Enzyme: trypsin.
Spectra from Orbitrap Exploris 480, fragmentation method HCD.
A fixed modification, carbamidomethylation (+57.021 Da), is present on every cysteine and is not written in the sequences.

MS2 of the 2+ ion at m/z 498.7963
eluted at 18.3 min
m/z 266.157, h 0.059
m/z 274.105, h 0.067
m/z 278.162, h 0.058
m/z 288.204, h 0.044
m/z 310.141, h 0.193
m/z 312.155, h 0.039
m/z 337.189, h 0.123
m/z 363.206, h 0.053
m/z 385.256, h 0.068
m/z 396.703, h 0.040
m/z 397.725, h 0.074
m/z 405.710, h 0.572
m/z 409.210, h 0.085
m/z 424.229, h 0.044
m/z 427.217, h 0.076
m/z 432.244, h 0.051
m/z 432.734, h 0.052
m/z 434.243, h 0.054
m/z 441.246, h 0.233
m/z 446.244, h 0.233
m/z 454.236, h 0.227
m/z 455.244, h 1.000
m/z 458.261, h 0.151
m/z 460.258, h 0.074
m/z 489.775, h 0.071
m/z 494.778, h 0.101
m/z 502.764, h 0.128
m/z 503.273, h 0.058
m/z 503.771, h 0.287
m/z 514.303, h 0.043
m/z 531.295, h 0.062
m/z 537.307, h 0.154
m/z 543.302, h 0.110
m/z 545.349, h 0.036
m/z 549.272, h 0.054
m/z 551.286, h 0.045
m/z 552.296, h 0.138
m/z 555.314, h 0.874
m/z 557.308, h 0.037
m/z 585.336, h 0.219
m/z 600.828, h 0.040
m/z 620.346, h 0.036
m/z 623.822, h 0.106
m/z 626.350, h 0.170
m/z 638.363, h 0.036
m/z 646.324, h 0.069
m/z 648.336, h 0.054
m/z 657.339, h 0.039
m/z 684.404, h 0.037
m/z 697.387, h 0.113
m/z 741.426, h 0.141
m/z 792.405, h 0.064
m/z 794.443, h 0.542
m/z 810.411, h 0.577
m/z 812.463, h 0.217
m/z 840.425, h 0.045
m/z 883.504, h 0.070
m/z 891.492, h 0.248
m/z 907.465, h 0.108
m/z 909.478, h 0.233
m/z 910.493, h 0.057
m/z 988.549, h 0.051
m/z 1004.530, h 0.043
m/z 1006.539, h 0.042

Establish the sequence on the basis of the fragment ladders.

Precursor neutral mass is 995.578 Da (m/z 498.7963, charge state 2+).

Beginning at water plus a proton (19.018), read the y ions from the C-terminus:
y2 288.204: +269.186 = maybe L/I + R; order not shown
y3 385.256: +97.052 = P
y4 514.303: +129.047 = E
y5 585.336: +71.033 = A
y6 684.404: +99.068 = V
y7 741.426: +57.022 = G
y8 812.463: +71.037 = A
y9 883.504: +71.041 = A
Gap between the last y ion and the whole peptide (MH+): 113.08 = L/I

Together the steps give LAAGVAEP[gap 269.186], with each open stretch written as its mass. L = Leu or Ile.

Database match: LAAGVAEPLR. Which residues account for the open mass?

269.186 Da is LR, whose residues add up to 269.185.
Peptide mass: 995.576 Da (calculated).

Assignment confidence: 0.99
Peaks accounted for:
- 585.336: y5
- 812.463: y8
- 741.426: y7
- 883.504: y9
- 385.256: y3
- 288.204: y2
- 514.303: y4
- 684.404: y6
Probable co-eluting peptide: KHASLTGDVPPPPAAPPDVK (4+), giving b4 424.229, y4 458.261, y5 555.314, y6 626.350, b6 638.363, y7 697.387, y8 794.443, b8 810.411, y9 891.492, b9 909.478, y10 988.549, b10 1006.539